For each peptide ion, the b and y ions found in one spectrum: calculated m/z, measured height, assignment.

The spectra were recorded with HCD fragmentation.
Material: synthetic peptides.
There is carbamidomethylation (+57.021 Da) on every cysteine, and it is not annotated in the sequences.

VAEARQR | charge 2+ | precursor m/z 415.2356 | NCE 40
171.1128	45 [b2]
175.1190	74 [y1]
265.6615	100 [y4^2+]
300.1554	8 [b3]
303.1775	25 [y2]
330.1828	10 [y5^2+]
365.7014	36 [y6^2+]
371.1925	3 [b4]
527.2936	16 [b5]
530.3157	8 [y4]
655.3522	7 [b6]
659.3583	10 [y5]
730.3954	15 [y6]

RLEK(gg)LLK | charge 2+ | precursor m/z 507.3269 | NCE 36
147.1128	88 [y1]
260.1969	44 [y2]
270.1924	6 [b2]
321.1901	12 [b4^2+]
373.2809	6 [y3]
377.7321	13 [b5^2+]
399.2350	41 [b3]
434.2742	4 [b6^2+]
615.4188	7 [y4]
641.3729	57 [b4]
744.4614	3 [y5]
754.4570	100 [b5]
857.5455	4 [y6]
867.5411	62 [b6]

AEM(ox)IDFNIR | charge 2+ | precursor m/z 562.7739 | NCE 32
175.1190	13 [y1]
201.0870	31 [b2]
288.2030	7 [y2]
348.1224	29 [b3]
402.2459	13 [y3]
462.7340	8 [y7^2+]
549.3143	53 [y4]
664.3413	100 [y5]
777.4254	71 [y6]
924.4608	23 [y7]

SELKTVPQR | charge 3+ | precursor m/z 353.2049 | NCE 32
175.1190	29 [y1]
200.6188	18 [y3^2+]
217.0819	23 [b2]
303.1775	26 [y2]
400.2303	100 [y3]
499.2987	10 [y4]
559.3086	14 [b5]
600.3464	31 [y5]
728.4413	6 [y6]

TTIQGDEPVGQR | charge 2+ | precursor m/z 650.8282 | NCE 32
175.1190	3 [y1]
203.1026	26 [b2]
303.1775	2 [y2]
316.1867	2 [b3]
360.1990	15 [y3]
444.2453	3 [b4]
459.2674	2 [y4]
493.2385	7 [y9^2+]
549.7805	3 [y10^2+]
556.3202	49 [y5]
685.3628	36 [y6]
800.3897	14 [y7]
857.4112	100 [y8]
985.4697	63 [y9]
1098.5538	16 [y10]

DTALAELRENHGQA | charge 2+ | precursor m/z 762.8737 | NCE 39
217.0819	100 [b2]
218.1135	8 [y2]
275.1350	8 [y3]
288.1190	100 [b3]
401.2031	38 [b4]
412.1939	31 [y4]
462.7359	8 [y8^2+]
472.2402	15 [b5]
526.2368	8 [y5]
601.2828	8 [b6]
619.3178	8 [y11^2+]
625.8098	4 [b11^2+]
654.3206	15 [b12^2+]
654.8364	8 [y12^2+]
655.2794	8 [y6]
714.3668	8 [b7]
811.3806	27 [y7]
870.4680	12 [b8]
924.4646	65 [y8]
999.5106	15 [b9]
1053.5072	62 [y9]
1113.5535	58 [b10]
1124.5443	92 [y10]
1237.6284	35 [y11]
1308.6655	12 [y12]

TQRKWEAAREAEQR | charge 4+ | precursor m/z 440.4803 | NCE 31
175.1190	24 [y1]
230.1135	3 [b2]
303.1775	30 [y2]
350.6981	16 [b5^2+]
386.2146	3 [b3]
394.7041	5 [y6^2+]
415.2194	14 [b6^2+]
415.8705	5 [y10^3+]
430.2227	16 [y7^2+]
432.2201	16 [y3]
443.2337	3 [b11^3+]
465.7412	81 [y8^2+]
486.2565	8 [b8^2+]
503.2572	8 [y4]
510.6026	38 [y12^3+]
514.3096	22 [b4]
530.2625	100 [y9^2+]
553.2888	73 [y13^3+]
623.3022	32 [y10^2+]
632.2998	5 [y5]
664.3469	3 [b11^2+]
728.8682	3 [b12^2+]

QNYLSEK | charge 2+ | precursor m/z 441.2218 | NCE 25
147.1128	24 [y1]
243.1088	8 [b2]
276.1554	14 [y2]
320.1711	6 [y5^2+]
363.1874	100 [y3]
406.1721	4 [b3]
476.2715	35 [y4]
639.3348	35 [y5]
735.3308	3 [b6]
753.3777	18 [y6]

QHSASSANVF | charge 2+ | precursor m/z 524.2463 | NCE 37
166.0863	100 [y1]
265.1547	18 [y2]
266.1248	38 [b2]
353.1568	16 [b3]
392.1726	1 [b8^2+]
424.1939	17 [b4]
511.2259	17 [b5]
598.2579	32 [b6]
669.2951	50 [b7]
783.3380	64 [b8]
882.4064	3 [b9]

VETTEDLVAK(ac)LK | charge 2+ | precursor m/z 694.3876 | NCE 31
147.1128	11 [y1]
229.1183	100 [b2]
260.1969	19 [y2]
330.1660	16 [b3]
430.3024	34 [y3]
431.2137	4 [b4]
501.3395	76 [y4]
529.8082	2 [y9^2+]
560.2562	6 [b5]
600.4079	54 [y5]
675.2832	4 [b6]
713.4920	37 [y6]
788.3672	3 [b7]
828.5189	71 [y7]
957.5615	65 [y8]
1058.6093	52 [y9]
1159.6569	95 [y10]
1288.6995	12 [y11]

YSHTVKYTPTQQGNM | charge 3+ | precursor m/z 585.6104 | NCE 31
150.0583	100 [y1]
251.1026	9 [b2]
264.1013	25 [y2]
321.1227	10 [y3]
388.1616	35 [b3]
440.2216	5 [b7^2+]
449.1813	3 [y4]
489.2092	24 [b4]
490.7455	33 [b8^2+]
539.2719	9 [b9^2+]
588.2776	28 [b5]
589.7957	44 [b10^2+]
653.8250	65 [b11^2+]
716.3726	9 [b6]
717.8542	39 [b12^2+]
746.3650	27 [b13^2+]
775.3403	9 [y7]
796.3803	4 [y14^2+]
803.3864	24 [b14^2+]
879.4359	14 [b7]
980.4836	41 [b8]
1178.5841	9 [b10]
1306.6426	10 [b11]

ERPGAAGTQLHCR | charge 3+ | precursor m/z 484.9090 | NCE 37
175.1190	51 [y1]
236.6079	34 [y3^2+]
286.1510	13 [b2]
335.1496	46 [y2]
370.6879	13 [b8^2+]
472.2085	100 [y3]
511.2623	23 [b5]
582.2994	16 [b6]
585.2926	73 [y4]
639.3209	51 [b7]
713.3511	25 [y5]
740.3686	13 [b8]
868.4272	25 [b9]

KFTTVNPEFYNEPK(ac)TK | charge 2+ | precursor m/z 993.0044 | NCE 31
248.1605	12 [y2]
276.1707	7 [b2]
377.2183	11 [b3]
418.2660	4 [y3]
478.2660	3 [b4]
515.3188	100 [y4]
577.3344	18 [b5]
644.3614	12 [y5]
647.8193	3 [y10^2+]
691.3774	17 [b6]
758.4043	11 [y6]
917.4727	3 [b8]
921.4677	16 [y7]
1064.5411	5 [b9]
1068.5360	15 [y8]
1197.5786	5 [y9]
1294.6313	71 [y10]
1341.6473	3 [b11]
1408.6743	31 [y11]
1470.6899	4 [b12]
1507.7427	8 [y12]

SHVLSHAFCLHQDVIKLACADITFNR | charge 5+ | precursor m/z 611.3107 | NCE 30
175.1190	10 [y1]
225.0982	69 [b2]
269.1426	2 [y4^2+]
289.1619	10 [y2]
324.1666	25 [b3]
331.1745	25 [b6^2+]
366.6930	7 [b7^2+]
430.5451	2 [b11^3+]
436.2303	40 [y3]
437.2507	15 [b4]
440.2272	2 [b8^2+]
498.7320	2 [y8^2+]
511.5736	13 [b13^3+]
520.2426	9 [b9^2+]
524.2827	8 [b5]
537.2780	100 [y4]
544.5964	6 [b14^3+]
634.3281	2 [y16^3+]
645.3140	5 [b11^2+]
650.3621	37 [y5]
654.8401	17 [y11^2+]
661.3416	2 [b6]
686.3632	2 [b18^3+]
709.3433	2 [b12^2+]
711.3821	2 [y12^2+]
725.3663	2 [y18^3+]
732.3787	6 [b7]
760.9163	5 [y13^2+]
765.3890	36 [y6]
766.8568	12 [b13^2+]
774.3892	9 [y19^3+]
798.0682	5 [y20^3+]
801.7281	19 [b21^3+]
816.3910	19 [b14^2+]
818.4298	8 [y14^2+]
836.4261	25 [y7]
839.4227	2 [b22^3+]
872.7652	2 [y22^3+]
872.9330	13 [b15^2+]
873.1053	5 [b23^3+]
882.4591	12 [y15^2+]
996.4567	17 [y8]
1067.4939	14 [y9]
1152.5619	5 [b10]
1180.5779	9 [y10]
1308.6729	2 [y11]